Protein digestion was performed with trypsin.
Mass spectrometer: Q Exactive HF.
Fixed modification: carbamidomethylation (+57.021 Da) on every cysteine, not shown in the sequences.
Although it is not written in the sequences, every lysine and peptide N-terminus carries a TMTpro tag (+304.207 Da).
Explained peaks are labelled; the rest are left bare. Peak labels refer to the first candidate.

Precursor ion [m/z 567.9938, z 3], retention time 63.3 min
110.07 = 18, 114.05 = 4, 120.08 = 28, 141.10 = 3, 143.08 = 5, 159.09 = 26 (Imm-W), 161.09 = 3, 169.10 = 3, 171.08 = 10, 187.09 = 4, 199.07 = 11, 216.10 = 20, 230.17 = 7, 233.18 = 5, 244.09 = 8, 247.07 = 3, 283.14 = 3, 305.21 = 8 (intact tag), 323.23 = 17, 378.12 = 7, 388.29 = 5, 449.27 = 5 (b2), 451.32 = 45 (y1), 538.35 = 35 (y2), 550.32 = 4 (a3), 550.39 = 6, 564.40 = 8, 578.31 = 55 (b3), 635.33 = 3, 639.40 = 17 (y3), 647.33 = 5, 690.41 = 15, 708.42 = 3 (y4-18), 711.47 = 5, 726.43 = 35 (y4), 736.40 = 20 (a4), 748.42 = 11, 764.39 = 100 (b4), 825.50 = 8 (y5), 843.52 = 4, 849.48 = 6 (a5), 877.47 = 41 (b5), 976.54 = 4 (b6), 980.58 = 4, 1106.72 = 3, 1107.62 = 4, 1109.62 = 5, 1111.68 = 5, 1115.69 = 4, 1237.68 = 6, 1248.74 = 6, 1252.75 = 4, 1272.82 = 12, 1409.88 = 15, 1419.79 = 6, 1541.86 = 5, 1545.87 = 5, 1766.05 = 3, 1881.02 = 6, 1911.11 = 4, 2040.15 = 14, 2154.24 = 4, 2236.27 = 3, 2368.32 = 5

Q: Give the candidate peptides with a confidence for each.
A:
- GSEWLVSTSK	99%

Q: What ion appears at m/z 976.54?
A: You are looking at b6 at m/z 976.54, which corresponds to the first 6 residues (GSEWLV), charge 1+.

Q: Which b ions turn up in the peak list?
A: b2, b3, b4, b5 and b6.